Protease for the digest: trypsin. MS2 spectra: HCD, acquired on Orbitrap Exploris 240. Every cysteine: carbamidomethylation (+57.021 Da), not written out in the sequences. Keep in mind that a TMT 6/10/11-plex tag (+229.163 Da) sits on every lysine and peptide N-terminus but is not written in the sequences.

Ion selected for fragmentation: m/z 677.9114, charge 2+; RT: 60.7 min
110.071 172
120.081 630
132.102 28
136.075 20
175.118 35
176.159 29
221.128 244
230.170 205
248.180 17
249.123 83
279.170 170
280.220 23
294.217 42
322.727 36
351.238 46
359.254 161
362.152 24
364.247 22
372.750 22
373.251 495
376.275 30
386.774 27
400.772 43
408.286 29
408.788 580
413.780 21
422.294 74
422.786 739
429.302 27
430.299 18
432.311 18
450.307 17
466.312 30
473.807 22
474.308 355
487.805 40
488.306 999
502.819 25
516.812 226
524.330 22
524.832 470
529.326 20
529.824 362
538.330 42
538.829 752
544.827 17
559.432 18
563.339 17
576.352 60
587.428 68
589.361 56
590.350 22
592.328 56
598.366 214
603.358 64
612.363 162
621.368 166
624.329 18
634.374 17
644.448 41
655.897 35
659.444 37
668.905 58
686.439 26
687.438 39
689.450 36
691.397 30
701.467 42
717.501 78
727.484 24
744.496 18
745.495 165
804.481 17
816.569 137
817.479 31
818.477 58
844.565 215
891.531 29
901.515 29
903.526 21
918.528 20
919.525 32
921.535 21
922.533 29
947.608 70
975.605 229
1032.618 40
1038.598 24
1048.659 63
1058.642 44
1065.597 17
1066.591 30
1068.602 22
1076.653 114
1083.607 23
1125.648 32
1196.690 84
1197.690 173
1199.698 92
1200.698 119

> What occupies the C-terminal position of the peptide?
L/I, that is, leucine or isoleucine.

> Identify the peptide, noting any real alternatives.
- KGTVMTFL (99%)

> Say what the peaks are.
120.08 = Imm-F, 132.10 = y1, 221.13 = internal-TF-CO, 230.17 = cleaved tag, 249.12 = internal-TF, 279.17 = y2, 413.78 = b4-H2O^2+, 422.79 = b4^2+, 488.31 = b5^2+, 529.82 = b6-H2O^2+, 538.83 = b6^2+, 559.43 = a1, 587.43 = b1, 603.36 = b7-H2O^2+, 612.36 = b7^2+, 644.45 = b2, 668.91 = precursor-H2O^2+, 717.50 = a3, 727.48 = b3-H2O, 745.50 = b3, 816.57 = a4, 844.57 = b4, 947.61 = a5, 975.61 = b5, 1048.66 = a6, 1058.64 = b6-H2O, 1076.65 = b6

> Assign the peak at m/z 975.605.
The signal at m/z 975.605 is annotated b5: the first 5 residues (KGTVM), charge 1+.

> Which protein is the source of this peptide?
D-dopachrome decarboxylase (Ddt, O35215), residues 111 to 118.

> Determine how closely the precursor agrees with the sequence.
Using the theoretical m/z of 677.9121, one obtains an error of -1.0 ppm.